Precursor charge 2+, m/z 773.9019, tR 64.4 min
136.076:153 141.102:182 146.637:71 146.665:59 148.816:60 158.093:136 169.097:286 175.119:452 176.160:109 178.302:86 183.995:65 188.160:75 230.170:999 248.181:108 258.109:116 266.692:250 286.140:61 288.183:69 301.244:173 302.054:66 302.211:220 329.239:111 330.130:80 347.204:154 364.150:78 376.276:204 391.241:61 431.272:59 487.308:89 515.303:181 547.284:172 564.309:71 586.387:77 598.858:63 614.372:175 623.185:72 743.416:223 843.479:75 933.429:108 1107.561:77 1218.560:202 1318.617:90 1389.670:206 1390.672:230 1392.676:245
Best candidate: [TMT6plex]-VGEVEQEAETAR (very high)
PTMs: a TMT 6/10/11-plex tag on the N-terminus; Chemical formula: C61[13C]4H108N17[15N]O25; Explained intensity: 48%; Cleavages seen: 7 of 11; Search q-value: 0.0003; Protein's organism: Mus musculus; Measured neutral mass: 1545.789 Da; Order not fixed by the main ion series: G2-E3, Q6-E7, A8-E9, T10-A11
Peak annotations: 175.12 = y(1), 347.20 = y(3), 547.28 = y(5), 933.43 = y(8), 1218.56 = y(11), 329.24 = b(1), 515.30 = b(3), 614.37 = b(4), 743.42 = b(5), 158.09 = y(1)-NH3, 301.24 = a(1), 487.31 = a(3), 286.14 = internal GEV, 330.13 = internal EAE, 230.17 = cleaved tag

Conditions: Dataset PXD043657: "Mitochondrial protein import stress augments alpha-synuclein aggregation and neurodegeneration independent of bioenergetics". The analysed material came from Mus musculus. Sample conditions: material: spinal cord, Triton X-100 insoluble fraction; extract: 0.5% Triton X-100 insoluble fraction. Digestion was done with trypsin. The experiment used Orbitrap Fusion Lumos as its mass spectrometer.